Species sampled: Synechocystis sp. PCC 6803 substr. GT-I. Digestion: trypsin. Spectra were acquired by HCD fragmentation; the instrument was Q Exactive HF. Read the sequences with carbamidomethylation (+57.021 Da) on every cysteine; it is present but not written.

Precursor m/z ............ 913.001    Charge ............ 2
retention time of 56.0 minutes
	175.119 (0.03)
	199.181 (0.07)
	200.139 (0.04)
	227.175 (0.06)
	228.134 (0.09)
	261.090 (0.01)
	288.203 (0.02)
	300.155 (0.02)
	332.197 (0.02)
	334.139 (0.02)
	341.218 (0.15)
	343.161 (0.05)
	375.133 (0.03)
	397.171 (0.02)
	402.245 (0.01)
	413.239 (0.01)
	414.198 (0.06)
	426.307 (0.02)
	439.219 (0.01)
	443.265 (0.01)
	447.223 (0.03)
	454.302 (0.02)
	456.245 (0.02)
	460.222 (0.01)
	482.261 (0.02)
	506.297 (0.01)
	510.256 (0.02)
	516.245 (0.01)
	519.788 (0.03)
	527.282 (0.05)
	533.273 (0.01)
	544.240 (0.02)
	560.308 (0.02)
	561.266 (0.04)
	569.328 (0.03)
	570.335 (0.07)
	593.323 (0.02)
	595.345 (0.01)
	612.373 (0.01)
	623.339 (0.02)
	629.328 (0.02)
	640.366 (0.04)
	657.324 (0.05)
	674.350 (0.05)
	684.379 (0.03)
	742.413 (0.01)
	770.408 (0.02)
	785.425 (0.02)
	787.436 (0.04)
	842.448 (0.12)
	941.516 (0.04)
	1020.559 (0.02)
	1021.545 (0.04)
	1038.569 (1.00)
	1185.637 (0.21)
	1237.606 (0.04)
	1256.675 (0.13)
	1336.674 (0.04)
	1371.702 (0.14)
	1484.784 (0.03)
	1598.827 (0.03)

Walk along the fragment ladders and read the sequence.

The precursor m/z of 913.001 at charge 2+ translates to a neutral mass of 1823.987 Da.

The y-ion series, read from the C-terminus, with a start of 19.018 (water plus a proton):
y1 175.119: +156.101 = R
y2 288.203: +113.084 = L/I
y3 402.245: +114.042 = N
y5 570.335: +168.090 = a gap consistent with A + P
y6 684.379: +114.044 = N
y7 785.425: +101.046 = T
y8 842.448: +57.023 = G
y9 941.516: +99.068 = V
y10 1038.569: +97.053 = P
y11 1185.637: +147.068 = F
y12 1256.675: +71.038 = A
y13 1371.702: +115.027 = D
y14 1484.784: +113.082 = L/I
y15 1598.827: +114.043 = N
Intact peptide (MH+) less the final y ion: 226.17 = possibly L/I + L/I

Take a proton (1.007) as the start and read the b series from the N-terminus:
b2 227.175: +226.168 = possibly L/I + L/I
b3 341.218: +114.043 = N
b4 454.302: +113.084 = L/I
b5 569.328: +115.026 = D
b6 640.366: +71.038 = A
b7 787.436: +147.070 = F

Reading, N- to C-terminus: {226.168}NLDAFPVGTN{168.090}NLR (unresolved stretches are given as masses). Read L as L or I.

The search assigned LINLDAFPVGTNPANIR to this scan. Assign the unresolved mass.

226.168: LI, 226.168 by calculation
168.090: PA, 168.090 by calculation
Peptide mass: 1823.989 Da (calculated).

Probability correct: 99%
Matched peaks: 1038.569 -> y10+, 1185.637 -> y11+, 341.218 -> b3+, 1371.702 -> y13+, 1256.675 -> y12+, 842.448 -> y8+, 228.134 -> IN internal, 570.335 -> y5+, 199.181 -> a2+, 414.198 -> NLDA internal, 227.175 -> b2+, 343.161 -> NLD internal, 200.139 -> IN-CO internal, 640.366 -> b6+, 787.436 -> b7+, 941.516 -> y9+, 1021.545 -> y10-NH3+, 175.119 -> y1+, 684.379 -> y6+, 569.328 -> b5+, 1484.784 -> y14+, 519.788 -> y10++, 1598.827 -> y15+, 447.223 -> LDAF internal, 300.155 -> LDA internal, 770.408 -> b7-NH3+, 334.139 -> DAF internal, 1020.559 -> y10-H2O+, 456.245 -> INLD internal, 623.339 -> b6-NH3+, 785.425 -> y7+, 454.302 -> b4+, 593.323 -> y11++, 288.203 -> y2+, 426.307 -> a4+, 402.245 -> y3+, 612.373 -> a6+